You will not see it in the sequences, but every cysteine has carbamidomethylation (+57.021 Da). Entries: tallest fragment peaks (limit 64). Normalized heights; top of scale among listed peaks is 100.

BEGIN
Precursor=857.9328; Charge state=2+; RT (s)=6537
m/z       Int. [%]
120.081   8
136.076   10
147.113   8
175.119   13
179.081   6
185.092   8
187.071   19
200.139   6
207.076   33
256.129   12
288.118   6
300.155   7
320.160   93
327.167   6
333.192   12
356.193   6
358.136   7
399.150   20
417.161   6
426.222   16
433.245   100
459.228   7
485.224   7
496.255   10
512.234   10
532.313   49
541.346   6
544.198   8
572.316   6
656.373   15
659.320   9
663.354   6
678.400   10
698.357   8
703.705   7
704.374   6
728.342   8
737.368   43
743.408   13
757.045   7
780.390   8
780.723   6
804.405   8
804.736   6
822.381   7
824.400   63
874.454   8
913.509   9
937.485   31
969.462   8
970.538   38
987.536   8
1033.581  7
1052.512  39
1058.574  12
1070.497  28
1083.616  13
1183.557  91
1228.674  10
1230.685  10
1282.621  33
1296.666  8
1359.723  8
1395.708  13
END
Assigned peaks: y1 +R 175.119, y3 +NH 426.222, y6 +PVD 737.368, y7 +S 824.400, y8 +I 937.485, y9 +D 1052.512, y10 +M 1183.557, y11 +V 1282.621, y12 +L 1395.708, y12²⁺ 698.357, b1 +(carb)-Y 207.076, b2 +I 320.160, b3 +L 433.245, b4 +V 532.313, b5 +M 663.354, a1 179.081, int. SP 185.092, int. LVMD 459.228, imm. Y 136.076
Shortlist:
1) (carb)-YILVMDISPVDNHR: confident
Modifications: carbamylation on the N-terminus
Formula: C75H119N21O23S
Theoretical neutral mass: 1713.8508 Da
Cleavages seen: 10 of 13
Organism: Homo sapiens
Neutral mass: 1713.851 Da
Residues whose order the peaks leave open: P9-D11, N12-H13

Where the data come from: This sample is of Homo sapiens origin. Experimental condition: strain: U2OS; treatment: hydroxyurea; time: 24 h; extract: His10-SUMO-2 conjugate purification (denaturing). Protease used: trypsin. The data were collected using HCD fragmentation.